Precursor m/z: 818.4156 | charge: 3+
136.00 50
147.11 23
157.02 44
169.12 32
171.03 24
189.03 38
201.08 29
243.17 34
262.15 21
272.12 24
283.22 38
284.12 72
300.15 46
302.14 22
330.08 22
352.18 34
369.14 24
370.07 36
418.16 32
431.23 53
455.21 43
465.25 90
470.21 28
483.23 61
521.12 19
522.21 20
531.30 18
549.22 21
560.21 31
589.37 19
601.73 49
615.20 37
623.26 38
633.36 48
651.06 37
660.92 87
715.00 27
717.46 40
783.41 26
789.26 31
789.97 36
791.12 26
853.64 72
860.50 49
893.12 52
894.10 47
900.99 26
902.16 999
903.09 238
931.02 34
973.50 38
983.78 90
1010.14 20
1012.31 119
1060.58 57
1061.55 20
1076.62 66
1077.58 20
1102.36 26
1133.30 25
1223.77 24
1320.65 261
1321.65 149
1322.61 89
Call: TSLEGYPAGGSLPYSIQTAEKQR
How sure: 99%
Runners-up: none
Theoretical neutral mass: 2452.2234 Da; Matched intensity: 58%; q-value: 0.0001; Source protein: Tyrosyl-DNA phosphodiesterase 1 (Tdp1, Q8BJ37); Position in protein: 450-472; Organism: Mus musculus; Measured neutral mass: 2452.225 Da; Order not fixed by the main ion series: T1-S2, E4-G5, A8-S11, Q17-R23
Peaks accounted for:
860.50	y7
973.50	y8
1060.58	y9
1223.77	y10
1320.65	y11
660.92	y11^2
717.46	y12^2
853.64	y16^2
902.16	y17^2
983.78	y18^2
1133.30	y21^2
189.03	b2
302.14	b3
171.03	b2-18
284.12	b3-18
470.21	b5-18
633.36	b6-18
623.26	a6
1012.31	y19^2 or b20^2
136.00	imm(Y)
1061.55	y9+i
1321.65	y11+i

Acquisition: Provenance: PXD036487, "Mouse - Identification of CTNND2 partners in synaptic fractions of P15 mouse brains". Taxonomy: Mus musculus. Recorded for this sample: strain: Swiss; material: brain synaptic membrane fraction; time: postnatal day 15. Protease used: trypsin. Fragmentation by HCD; spectra measured on Orbitrap Fusion. Fragment tolerance: 0.5 m/z.